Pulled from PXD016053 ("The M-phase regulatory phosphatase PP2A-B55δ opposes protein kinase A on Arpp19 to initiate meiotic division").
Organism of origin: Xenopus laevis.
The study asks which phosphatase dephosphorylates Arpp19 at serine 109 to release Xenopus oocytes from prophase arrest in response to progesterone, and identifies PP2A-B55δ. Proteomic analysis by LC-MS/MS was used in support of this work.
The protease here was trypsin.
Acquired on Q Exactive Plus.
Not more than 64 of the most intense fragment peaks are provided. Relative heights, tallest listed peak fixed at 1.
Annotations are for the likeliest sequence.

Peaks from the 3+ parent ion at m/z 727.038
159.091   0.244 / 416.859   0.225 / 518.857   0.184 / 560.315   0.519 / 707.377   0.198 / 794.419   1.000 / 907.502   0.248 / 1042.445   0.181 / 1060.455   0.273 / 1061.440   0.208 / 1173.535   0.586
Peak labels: 794.419 = y7 | 1173.535 = b11 | 560.315 = y5 | 1060.455 = b10 | 907.502 = y8 | 707.377 = y6 | 1042.445 = b10-18
Matches:
1. VAADRDTDDTLVLSFVGQTR (90%)
PTMs: none
Elemental formula: C92H151N27O34
From protein: DNA damage-binding protein 1 (ddb1, Q6P6Z0)
Residues: 415-434